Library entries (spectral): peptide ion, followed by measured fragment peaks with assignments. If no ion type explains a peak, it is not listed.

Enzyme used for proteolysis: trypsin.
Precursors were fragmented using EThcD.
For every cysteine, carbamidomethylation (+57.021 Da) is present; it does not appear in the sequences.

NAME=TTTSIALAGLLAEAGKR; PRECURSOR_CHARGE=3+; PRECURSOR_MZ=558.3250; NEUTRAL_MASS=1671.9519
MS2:
<mz>175.108</mz><i>5.26</i> (a2)
<mz>203.103</mz><i>27.44</i> (b2)
<mz>287.195</mz><i>6.13</i> (z2)
<mz>415.254</mz><i>21.66</i> (z4)
<mz>521.293</mz><i>9.52</i> (c5)
<mz>544.296</mz><i>13.28</i> (z5)
<mz>549.835</mz><i>6.51</i> (y11++)
<mz>552.321</mz><i>90.74</i> (parent-H2O+++)
<mz>585.353</mz><i>10.10</i> (y12++)
<mz>585.854</mz><i>11.25</i> (y12++ iso1)
<mz>592.330</mz><i>10.22</i> (c6)
<mz>633.886</mz><i>12.42</i> (z13++)
<mz>641.895</mz><i>5.96</i> (y13++)
<mz>677.402</mz><i>94.25</i> (z14++)
<mz>685.411</mz><i>12.37</i> (y14++)
<mz>727.925</mz><i>14.84</i> (z15++)
<mz>728.426</mz><i>17.48</i> (z15++ iso1)
<mz>735.935</mz><i>100.00</i> (y15++)
<mz>776.452</mz><i>5.18</i> (c8)
<mz>777.453</mz><i>5.88</i> (y16-H2O++)
<mz>778.449</mz><i>34.17</i> (z16++)
<mz>841.500</mz><i>9.64</i> (z8)
<mz>898.520</mz><i>5.53</i> (z9)
<mz>1059.633</mz><i>5.84</i> (c11)
<mz>1082.644</mz><i>6.78</i> (z11)
<mz>1130.675</mz><i>13.17</i> (c12)
<mz>1153.679</mz><i>9.29</i> (z12)
<mz>1259.719</mz><i>19.01</i> (c13)
<mz>1353.793</mz><i>6.10</i> (z14)
<mz>1354.796</mz><i>15.50</i> (z14+H)
<mz>1387.775</mz><i>6.59</i> (c15)
<mz>1515.868</mz><i>55.34</i> (c16)
$$$$
Confidence: 0.99

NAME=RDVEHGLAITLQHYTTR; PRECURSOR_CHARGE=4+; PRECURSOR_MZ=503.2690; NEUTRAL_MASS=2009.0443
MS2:
<mz>388.230</mz><i>33.32</i> (c3)
<mz>517.272</mz><i>19.80</i> (c4)
<mz>524.257</mz><i>17.82</i> (z4)
<mz>555.307</mz><i>21.86</i> (c10++)
<mz>594.319</mz><i>29.76</i> (z10++)
<mz>650.859</mz><i>20.92</i> (z11++)
<mz>675.879</mz><i>34.88</i> (c12++)
<mz>711.350</mz><i>43.13</i> (c6)
<mz>744.405</mz><i>41.51</i> (c13++)
<mz>755.914</mz><i>17.43</i> (y13++)
<mz>812.421</mz><i>50.54</i> (z14++)
<mz>824.439</mz><i>33.45</i> (c7)
<mz>861.957</mz><i>22.60</i> (z15++)
<mz>902.458</mz><i>24.88</i> (z7)
<mz>919.468</mz><i>38.79</i> (z16++)
<mz>926.987</mz><i>60.65</i> (c16++)
<mz>927.488</mz><i>100.00</i> (y16++)
<mz>1109.605</mz><i>20.88</i> (c10)
$$$$
Confidence: 0.99